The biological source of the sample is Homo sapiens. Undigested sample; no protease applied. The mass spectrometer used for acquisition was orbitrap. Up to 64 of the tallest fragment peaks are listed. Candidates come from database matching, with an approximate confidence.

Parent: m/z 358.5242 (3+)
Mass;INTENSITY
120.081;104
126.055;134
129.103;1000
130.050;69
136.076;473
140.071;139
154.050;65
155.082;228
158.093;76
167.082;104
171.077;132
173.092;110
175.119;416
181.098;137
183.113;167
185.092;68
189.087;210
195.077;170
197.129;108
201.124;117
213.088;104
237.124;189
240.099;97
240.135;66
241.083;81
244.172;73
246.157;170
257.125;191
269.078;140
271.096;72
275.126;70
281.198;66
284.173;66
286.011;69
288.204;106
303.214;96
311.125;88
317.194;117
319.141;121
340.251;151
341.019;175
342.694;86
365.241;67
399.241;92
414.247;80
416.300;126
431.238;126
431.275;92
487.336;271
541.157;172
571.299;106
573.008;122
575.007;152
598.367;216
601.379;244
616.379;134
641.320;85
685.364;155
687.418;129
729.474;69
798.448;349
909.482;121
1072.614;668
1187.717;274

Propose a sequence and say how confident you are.
1. EEQAEAKRL (99%)

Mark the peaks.
b2-H2O	241.083
y4 2+	244.172
y2	288.204
y7-H2O 2+	399.241
y3	416.300
y4	487.336
y5-H2O	598.367
y5	616.379
y6	687.418
y7-NH3	798.448

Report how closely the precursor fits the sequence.
m/z (calc) = 358.5244; error = -0.5 ppm.

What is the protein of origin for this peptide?
Geranylgeranyl transferase type-2 subunit alpha (RABGGTA, Q92696), residues 11 to 19.

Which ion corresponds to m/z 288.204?
The signal at m/z 288.204 is annotated y2: the last 2 residues (RL), charge 1+.

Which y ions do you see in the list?
y2, y3, y4, y5 and y6.